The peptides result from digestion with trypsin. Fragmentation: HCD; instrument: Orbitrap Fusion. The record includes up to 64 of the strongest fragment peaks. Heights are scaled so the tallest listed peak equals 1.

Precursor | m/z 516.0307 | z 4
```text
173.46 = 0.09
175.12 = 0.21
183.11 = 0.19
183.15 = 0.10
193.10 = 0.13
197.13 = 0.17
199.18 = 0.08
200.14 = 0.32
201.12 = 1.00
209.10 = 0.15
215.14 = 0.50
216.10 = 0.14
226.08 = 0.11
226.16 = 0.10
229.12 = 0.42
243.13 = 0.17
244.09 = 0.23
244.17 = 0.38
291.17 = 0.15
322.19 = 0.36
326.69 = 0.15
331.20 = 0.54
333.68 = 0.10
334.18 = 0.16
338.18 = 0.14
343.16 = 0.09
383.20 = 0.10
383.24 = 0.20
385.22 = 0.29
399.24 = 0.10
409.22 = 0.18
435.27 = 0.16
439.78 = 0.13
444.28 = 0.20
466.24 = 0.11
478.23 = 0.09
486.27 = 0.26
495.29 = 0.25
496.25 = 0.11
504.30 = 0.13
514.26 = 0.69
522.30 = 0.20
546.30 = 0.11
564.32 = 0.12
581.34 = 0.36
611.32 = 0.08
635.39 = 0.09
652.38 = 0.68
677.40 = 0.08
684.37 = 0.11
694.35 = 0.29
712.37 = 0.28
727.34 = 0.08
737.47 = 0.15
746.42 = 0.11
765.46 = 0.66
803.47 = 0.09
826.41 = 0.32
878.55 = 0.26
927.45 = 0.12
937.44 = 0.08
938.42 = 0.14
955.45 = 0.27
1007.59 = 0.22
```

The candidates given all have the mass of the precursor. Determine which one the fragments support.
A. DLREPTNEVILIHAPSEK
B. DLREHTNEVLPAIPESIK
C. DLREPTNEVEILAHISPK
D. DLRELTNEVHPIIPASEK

C; DLREPTNEVEILAHISPK.

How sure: high, 99%
Labelled peaks: y2 244.17, y3 331.20, y4 444.28, y5 581.34, y5^2 291.17, y6 652.38, y6^2 326.69, y7 765.46, y7^2 383.24, y8 878.55, y8^2 439.78, y9 1007.59, y9^2 504.30, b2 229.12, b3 385.22, b4 514.26, b5 611.32, b6 712.37, b7 826.41, b8 955.45, b8^2 478.23, y2-H2O 226.16, y5-NH3 564.32, y9-H2O^2 495.29, b4-H2O 496.25, b6-H2O 694.35, b8-H2O 937.44, b8-NH3 938.42, a2 201.12, a4 486.27, a6 684.37, a8 927.45, AH internal 209.10, EI-CO internal 215.14, TN internal 216.10, NE-H2O internal 226.08, EI internal 243.13, NE internal 244.09, LAH internal 322.19, HIS internal 338.18, NEV internal 343.16, REP internal 383.20, LRE internal 399.24, AHIS internal 409.22, ILAH internal 435.27